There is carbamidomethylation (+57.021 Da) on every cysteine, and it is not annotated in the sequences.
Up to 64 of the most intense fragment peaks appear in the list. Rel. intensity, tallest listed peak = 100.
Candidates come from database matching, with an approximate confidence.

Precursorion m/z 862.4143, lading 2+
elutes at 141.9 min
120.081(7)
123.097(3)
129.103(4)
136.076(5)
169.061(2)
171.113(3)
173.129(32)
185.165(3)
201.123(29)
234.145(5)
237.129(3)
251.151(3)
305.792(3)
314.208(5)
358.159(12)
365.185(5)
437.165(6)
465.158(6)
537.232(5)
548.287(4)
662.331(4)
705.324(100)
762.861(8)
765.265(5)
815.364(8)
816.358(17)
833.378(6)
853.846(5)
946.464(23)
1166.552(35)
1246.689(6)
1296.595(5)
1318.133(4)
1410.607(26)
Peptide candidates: {"SLLN(+0.98)EGYLQPAGDMSK": "confident"}
PTMs: deamidation on N4 | Molecular formula: C74H118N18O27S | Calculated mass: 1722.8135 Da | Mass error: +0.3 ppm | Matched intensity: 81% | Backbone bonds with an ion: 9 of 15 | Observed mass: 1722.814 Da | Order not fixed by the main ion series: S1-L2, N4-E5, G6-Y7, P10-A11, G12-D13, S15-K16
Fragment ions: [(234.145, "y2"), (365.185, "y3"), (537.232, "y5"), (705.324, "y7"), (833.378, "y8"), (946.464, "y9"), (1166.552, "y11"), (1410.607, "y13"), (201.123, "b2"), (314.208, "b3"), (129.103, "y1-H2O"), (815.364, "y8-H2O"), (816.358, "y8-NH3"), (173.129, "a2"), (358.159, "internal LN(+0.98)E"), (465.158, "internal N(+0.98)EGY"), (136.076, "immonium Y")]

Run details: Source species: Homo sapiens. Experimental condition: material: peripheral blood mononuclear cell nuclear extract; treatment: none (nuclear proteome); extract: nuclear extract, FASP digest; method: label-free, SAX fractionation; fraction: SAX pH 5. Tandem mass spectra were obtained by HCD.